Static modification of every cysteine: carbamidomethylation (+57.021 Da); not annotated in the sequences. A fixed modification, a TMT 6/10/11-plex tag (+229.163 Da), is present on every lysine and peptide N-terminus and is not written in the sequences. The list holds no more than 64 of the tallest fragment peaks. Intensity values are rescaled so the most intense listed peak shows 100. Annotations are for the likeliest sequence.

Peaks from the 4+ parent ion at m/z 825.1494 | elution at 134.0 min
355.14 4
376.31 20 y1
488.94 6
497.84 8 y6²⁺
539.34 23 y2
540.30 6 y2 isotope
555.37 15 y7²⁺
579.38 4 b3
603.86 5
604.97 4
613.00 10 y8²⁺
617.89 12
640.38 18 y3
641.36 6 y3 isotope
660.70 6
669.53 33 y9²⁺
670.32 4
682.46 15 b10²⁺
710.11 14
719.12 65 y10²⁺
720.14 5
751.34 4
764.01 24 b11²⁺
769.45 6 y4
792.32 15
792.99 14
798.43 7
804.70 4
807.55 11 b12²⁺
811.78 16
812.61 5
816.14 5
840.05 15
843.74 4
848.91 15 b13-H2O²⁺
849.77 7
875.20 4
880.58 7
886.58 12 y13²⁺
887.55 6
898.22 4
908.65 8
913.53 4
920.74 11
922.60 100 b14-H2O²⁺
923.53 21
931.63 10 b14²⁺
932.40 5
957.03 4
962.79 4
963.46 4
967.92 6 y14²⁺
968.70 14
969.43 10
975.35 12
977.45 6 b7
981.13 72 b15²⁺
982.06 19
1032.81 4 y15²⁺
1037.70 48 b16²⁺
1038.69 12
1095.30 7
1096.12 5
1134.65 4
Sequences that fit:
#1 SVYDGPEQEEYSTFVIDDPQETYK (confidence 0.99)
Calculated monoisotopic mass: 3296.5654 Da
Mass error: +0.9 ppm
Share of listed intensity explained: 63%
Protein's organism: Homo sapiens
Order not shown by the fragments: S1-Y3, D4-E7, Q8-E9, T13-F14, P19-Q20

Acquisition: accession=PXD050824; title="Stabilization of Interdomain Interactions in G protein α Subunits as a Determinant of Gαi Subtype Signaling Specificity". The sample was prepared from Homo sapiens. The sample was digested using trypsin. Fragmentation: CID; instrument: Orbitrap Fusion. Fragments were measured at unit resolution, so match them within 0.5 m/z.